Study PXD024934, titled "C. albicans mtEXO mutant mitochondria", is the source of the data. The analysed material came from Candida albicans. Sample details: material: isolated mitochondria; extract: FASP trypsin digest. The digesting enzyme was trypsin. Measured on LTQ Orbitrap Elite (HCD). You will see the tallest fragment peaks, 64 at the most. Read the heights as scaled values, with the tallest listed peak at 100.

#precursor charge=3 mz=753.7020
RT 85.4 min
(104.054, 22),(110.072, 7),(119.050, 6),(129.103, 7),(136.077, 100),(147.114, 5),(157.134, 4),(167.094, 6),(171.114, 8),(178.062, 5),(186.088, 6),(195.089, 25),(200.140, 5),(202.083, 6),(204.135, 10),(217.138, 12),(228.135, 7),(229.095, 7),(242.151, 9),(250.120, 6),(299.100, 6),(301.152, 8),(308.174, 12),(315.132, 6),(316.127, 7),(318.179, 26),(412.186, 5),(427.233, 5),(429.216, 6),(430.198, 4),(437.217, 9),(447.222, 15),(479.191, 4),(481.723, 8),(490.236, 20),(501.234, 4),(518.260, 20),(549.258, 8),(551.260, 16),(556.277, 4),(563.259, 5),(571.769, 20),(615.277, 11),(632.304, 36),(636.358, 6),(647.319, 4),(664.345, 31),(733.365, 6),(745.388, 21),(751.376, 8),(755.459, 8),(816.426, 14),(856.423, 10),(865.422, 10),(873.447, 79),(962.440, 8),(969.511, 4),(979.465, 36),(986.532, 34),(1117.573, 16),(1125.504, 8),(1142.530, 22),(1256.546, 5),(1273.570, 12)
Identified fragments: 104.054 immonium M; 110.072 immonium H; 129.103 y1-18; 136.077 immonium Y; 147.114 y1; 167.094 a2; 171.114 int IG; 186.088 int NA; 195.089 b2; 200.140 int NI-28; 202.083 int SN; 204.135 y2; 228.135 int NI; 229.095 int NN; 242.151 int IGA; 301.152 y3-17; 308.174 b3; 315.132 int NAE; 316.127 int SNN; 318.179 y3; 429.216 y4-18; 430.198 y4-17; 437.217 b4; 447.222 y4; 479.191 int SNNY; 481.723 b9-17^2+; 490.236 b9^2+; 501.234 y5-17; 518.260 y5; 551.260 b5; 563.259 b10-17^2+; 571.769 b10^2+; 615.277 y6-17; 632.304 y6; 647.319 b6-17; 664.345 b6; 733.365 b7-18; 745.388 y7; 751.376 b7; 816.426 y8; 856.423 y9-17; 865.422 b8; 873.447 y9; 962.440 b9-17; 969.511 y10-17; 979.465 b9; 986.532 y10; 1117.573 y11; 1125.504 b10-17; 1142.530 b10; 1256.546 b11-17; 1273.570 b11
Ranked matches:
#1 GHLENISNNYMIGAINAENGK: near certain
Modified residues: none; Chemical formula: C95H151N29O33S; Mass error: +4.1 ppm; Bonds covered: 19 of 20; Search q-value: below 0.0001; Protein match: Aconitate hydratase, mitochondrial (ACO1, P82611); Position in protein: 606-626; Precursor neutral mass: 2258.084 Da; Order not fixed by the main ion series: G1-H2